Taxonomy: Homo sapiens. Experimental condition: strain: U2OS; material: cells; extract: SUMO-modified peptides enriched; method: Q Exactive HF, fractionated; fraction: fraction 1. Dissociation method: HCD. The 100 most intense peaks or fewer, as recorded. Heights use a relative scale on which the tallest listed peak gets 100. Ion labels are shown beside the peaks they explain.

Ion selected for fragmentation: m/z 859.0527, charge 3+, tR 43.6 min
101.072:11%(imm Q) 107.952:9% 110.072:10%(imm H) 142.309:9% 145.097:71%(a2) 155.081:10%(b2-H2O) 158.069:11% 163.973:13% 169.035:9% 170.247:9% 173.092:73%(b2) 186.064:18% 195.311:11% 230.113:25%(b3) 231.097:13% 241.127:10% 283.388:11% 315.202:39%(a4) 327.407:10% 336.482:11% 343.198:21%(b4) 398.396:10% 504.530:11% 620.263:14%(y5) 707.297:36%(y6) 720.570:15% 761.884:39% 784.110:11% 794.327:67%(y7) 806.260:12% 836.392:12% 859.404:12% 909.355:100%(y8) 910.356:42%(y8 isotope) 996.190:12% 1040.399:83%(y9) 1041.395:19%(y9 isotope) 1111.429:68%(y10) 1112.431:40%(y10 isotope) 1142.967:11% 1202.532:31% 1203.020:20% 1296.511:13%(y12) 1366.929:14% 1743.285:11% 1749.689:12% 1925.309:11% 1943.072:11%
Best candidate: TAGINADGHLIN[Deamidated]TGQAMDSSDNSER, low; or TAGIN[Deamidated]ADGHLINTGQAMDSSDNSER, very low; or TAGINADGHLINTGQAMDSSDNSER selected as M+1, very low
Neutral mass: 2574.136 Da